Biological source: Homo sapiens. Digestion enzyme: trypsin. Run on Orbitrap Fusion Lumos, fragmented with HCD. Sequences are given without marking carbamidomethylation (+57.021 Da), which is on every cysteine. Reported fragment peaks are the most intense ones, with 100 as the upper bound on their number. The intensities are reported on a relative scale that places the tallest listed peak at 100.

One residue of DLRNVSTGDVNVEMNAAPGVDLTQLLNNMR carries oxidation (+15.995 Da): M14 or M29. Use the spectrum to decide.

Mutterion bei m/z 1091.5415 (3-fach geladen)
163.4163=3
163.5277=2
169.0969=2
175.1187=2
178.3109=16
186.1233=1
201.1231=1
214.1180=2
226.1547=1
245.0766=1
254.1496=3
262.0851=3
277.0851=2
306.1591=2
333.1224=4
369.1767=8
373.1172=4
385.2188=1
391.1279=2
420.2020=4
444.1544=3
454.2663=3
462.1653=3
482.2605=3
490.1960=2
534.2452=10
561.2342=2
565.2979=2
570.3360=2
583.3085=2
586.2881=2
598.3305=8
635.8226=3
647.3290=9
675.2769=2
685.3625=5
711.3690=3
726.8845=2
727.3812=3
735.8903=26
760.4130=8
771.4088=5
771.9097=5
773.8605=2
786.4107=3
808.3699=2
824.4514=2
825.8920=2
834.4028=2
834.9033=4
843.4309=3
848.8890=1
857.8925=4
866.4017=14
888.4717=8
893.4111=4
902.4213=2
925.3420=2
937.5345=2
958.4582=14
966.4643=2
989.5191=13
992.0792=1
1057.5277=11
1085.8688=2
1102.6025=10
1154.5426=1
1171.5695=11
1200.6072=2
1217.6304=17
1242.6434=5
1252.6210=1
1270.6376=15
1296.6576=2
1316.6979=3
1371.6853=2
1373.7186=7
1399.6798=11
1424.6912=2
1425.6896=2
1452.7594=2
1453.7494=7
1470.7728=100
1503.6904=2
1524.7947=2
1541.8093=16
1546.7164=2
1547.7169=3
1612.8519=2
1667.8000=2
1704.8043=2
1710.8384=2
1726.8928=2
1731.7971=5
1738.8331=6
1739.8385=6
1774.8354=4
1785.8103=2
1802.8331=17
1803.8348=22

Site assignment: M14 (DLRNVSTGDVNVEM[+15.9949]NAAPGVDLTQLLNNMR). M14, not M29, is consistent with y13²⁺ at 735.8903, y13 at 1470.7728 and b17 at 1802.8331.

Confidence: firm
Fragment assignments: 1470.7728 y13 | 735.8903 y13²⁺ | 1803.8348 b17 iso1 | 1802.8331 b17 | 1217.6304 y10 | 1541.8093 y14 | 1270.6376 b12 | 866.4017 b16²⁺ | 958.4582 b9 | 989.5191 y8 | 1171.5695 b11 | 1057.5277 b10 | 1399.6798 b13 | 534.2452 y4 | 1102.6025 y9 | 647.3290 y5 | 888.4717 y7 | 760.4130 y6 | 369.1767 internal PGVD | 598.3305 b5 | 1373.7186 y12 | 1453.7494 y13-NH3 | 1739.8385 b17-CH4SO iso1 | 1738.8331 b17-CH4SO | 1242.6434 a12 | 771.9097 y14²⁺ iso1 | 685.3625 b6 | 771.4088 y14²⁺ | 1731.7971 b16 | 333.1224 internal M[+15.9949]NA | 1774.8354 a17 | 857.8925 b16-NH3²⁺ | 420.2020 y3 | 373.1172 internal EM[+15.9949]N-H2O | 893.4111 b17-NH3²⁺ | 462.1653 internal EM[+15.9949]NA | 254.1496 internal PGV | 1316.6979 y11 | 635.8226 b12²⁺ | 786.4107 b7 | 843.4309 b8 | 727.3812 y13-NH3²⁺ | 262.0851 internal M[+15.9949]N | 1547.7169 b14 iso1 | 482.2605 internal PGVDL | 1612.8519 y15 | 1546.7164 b14 | 1452.7594 y13-H2O | 1726.8928 y16 | 1371.6853 a13 | 306.1591 y2 | 391.1279 internal EM[+15.9949]N | 175.1187 y1 | 490.1960 internal NVEM[+15.9949] | 570.3360 a5 | 1785.8103 b17-NH3 | 214.1180 internal NV | 277.0851 internal EM[+15.9949] | 586.2881 b11²⁺ | 726.8845 y13-H2O²⁺ | 1667.8000 b16-CH4SO | 1085.8688 precursor-NH3³⁺ | 773.8605 b14²⁺ | 169.0969 internal AP | 1524.7947 y14-NH3 | 1200.6072 y10-NH3 | 583.3085 internal PGVDLT | 186.1233 internal NV-CO | 201.1231 a2 | 1154.5426 b11-NH3 | 385.2188 b3 | 1252.6210 b12-H2O